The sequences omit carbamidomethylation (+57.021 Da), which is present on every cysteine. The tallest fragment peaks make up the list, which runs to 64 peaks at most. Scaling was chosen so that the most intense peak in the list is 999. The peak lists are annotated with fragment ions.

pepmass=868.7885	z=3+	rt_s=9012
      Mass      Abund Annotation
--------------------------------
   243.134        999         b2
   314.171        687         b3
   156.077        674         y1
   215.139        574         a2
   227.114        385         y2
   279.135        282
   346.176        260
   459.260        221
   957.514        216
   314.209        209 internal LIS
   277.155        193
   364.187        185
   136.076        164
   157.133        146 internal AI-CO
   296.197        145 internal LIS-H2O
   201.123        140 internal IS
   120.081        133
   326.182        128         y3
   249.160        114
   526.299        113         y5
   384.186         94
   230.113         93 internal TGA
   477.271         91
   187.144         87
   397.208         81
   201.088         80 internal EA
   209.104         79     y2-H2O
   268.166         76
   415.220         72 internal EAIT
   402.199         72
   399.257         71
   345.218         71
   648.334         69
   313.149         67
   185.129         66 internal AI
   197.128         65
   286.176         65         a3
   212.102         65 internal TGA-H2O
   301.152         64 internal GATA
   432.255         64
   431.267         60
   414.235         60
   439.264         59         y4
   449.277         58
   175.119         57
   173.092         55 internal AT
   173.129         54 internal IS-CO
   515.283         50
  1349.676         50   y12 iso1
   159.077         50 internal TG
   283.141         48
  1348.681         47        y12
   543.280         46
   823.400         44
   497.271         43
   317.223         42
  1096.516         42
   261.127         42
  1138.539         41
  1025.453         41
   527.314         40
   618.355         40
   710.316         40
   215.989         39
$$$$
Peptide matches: {"IEAITGATAIESVHEQSDLISLVAH": 0.90}
Chemical formula: C113H186N30O40; Theoretical neutral mass: 2603.3443 Da; Precursor mass error: -0.2 ppm; Backbone bonds with an ion: 8 of 24; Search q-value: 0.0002; Source protein: Alanine--tRNA ligase (alaS, B4EUV7); Residues: 695-719; Cleavage: one end was not made by the enzyme

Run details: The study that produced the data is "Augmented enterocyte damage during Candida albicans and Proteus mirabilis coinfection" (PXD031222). Organisms in this study: Candida albicans and Proteus mirabilis HI4320. Sample details: strain: HI4320; medium: KBM cell culture medium; treatment: none (unconditioned medium); time: 5 h. The protease used was trypsin. Instrument = Q Exactive HF.